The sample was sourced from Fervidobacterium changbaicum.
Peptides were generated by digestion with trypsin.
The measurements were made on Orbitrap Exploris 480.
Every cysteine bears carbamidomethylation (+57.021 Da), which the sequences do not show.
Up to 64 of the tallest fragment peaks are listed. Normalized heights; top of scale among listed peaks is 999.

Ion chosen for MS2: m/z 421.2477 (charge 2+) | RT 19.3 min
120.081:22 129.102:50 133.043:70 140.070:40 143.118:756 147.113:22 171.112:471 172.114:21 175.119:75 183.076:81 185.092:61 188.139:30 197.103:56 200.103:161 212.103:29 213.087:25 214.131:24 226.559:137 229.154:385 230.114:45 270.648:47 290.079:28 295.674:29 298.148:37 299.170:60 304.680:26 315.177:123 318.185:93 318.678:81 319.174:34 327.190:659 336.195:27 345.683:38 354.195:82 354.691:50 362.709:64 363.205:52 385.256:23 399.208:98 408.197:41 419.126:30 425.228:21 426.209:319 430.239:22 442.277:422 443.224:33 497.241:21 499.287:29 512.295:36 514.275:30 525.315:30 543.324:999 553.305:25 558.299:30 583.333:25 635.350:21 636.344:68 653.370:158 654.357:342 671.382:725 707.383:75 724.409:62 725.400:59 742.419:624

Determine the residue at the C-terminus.
That is leucine or isoleucine (L/I).

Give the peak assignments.
229.154 [y2], 385.256 [y3], 442.277 [y4], 543.324 [y5], 671.382 [y6], 336.195 [y6(2+)], 742.419 [y7], 171.112 [b2], 299.170 [b3], 525.315 [y5-H2O], 653.370 [y6-H2O], 654.357 [y6-NH3], 327.190 [y6-H2O(2+)], 724.409 [y7-H2O], 725.400 [y7-NH3], 362.709 [y7-H2O(2+)], 143.118 [a2], 200.103 [int. AQ], 212.103 [int. QT-H2O], 214.131 [int. GR], 230.114 [int. QT], 315.177 [int. TGR], 172.114 [b2 iso1]

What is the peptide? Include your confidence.
VAQTGRPL, near certain, 99%